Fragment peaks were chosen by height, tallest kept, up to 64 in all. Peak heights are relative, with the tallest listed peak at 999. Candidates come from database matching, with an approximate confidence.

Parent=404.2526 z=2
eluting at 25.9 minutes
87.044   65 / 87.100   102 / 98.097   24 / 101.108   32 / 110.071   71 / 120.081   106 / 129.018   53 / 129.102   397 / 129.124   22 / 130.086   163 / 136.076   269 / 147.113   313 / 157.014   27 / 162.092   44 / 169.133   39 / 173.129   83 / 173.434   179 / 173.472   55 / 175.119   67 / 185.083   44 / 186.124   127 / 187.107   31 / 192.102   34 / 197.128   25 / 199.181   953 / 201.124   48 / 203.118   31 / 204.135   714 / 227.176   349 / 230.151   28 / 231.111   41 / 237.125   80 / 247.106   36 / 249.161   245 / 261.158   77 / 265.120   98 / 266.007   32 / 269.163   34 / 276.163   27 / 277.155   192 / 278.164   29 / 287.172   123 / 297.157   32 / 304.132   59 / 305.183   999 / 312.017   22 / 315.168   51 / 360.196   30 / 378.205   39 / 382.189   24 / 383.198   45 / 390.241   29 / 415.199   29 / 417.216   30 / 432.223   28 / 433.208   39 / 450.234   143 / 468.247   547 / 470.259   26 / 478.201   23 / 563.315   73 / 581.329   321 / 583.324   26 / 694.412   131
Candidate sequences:
* ILIYTGK, 0.99
Mods: none; Formula: C39H66N8O10; Theoretical neutral mass: 806.4902 Da; Share of listed intensity explained: 78%; Bonds covered: 6 of 6; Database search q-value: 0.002; Protein match: arsenite-transporting ATPase (arsA, D5REL5); Protein positions: 3-9; Organism: Fusobacterium nucleatum; Precursor neutral mass: 806.491 Da
What each peak is: immonium K = 101.108 | y1-H2O = 129.102 | y1-NH3 = 130.086 | immonium Y = 136.076 | y1 = 147.113 | y2-H2O = 186.124 | y2-NH3 = 187.107 | a2 = 199.181 | y2 = 204.135 | b2 = 227.176 | int YT-CO = 237.125 | int YT-H2O = 247.106 | int IY-CO = 249.161 | int YT = 265.120 | int IY = 277.155 | y3-H2O = 287.172 | y3 = 305.183 | int IYT-H2O = 360.196 | int IYT = 378.205 | int LIY = 390.241 | y4-H2O = 450.234 | y4 = 468.247 | y5-H2O = 563.315 | y5 = 581.329 | y6 = 694.412

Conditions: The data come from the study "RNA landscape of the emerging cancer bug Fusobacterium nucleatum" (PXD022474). This one is from Fusobacterium nucleatum subsp. nucleatum ATCC 23726. Sample conditions: strain: ATCC 23726. Protein cleavage by trypsin. Instrument used: Orbitrap Fusion. Fragmentation used: HCD.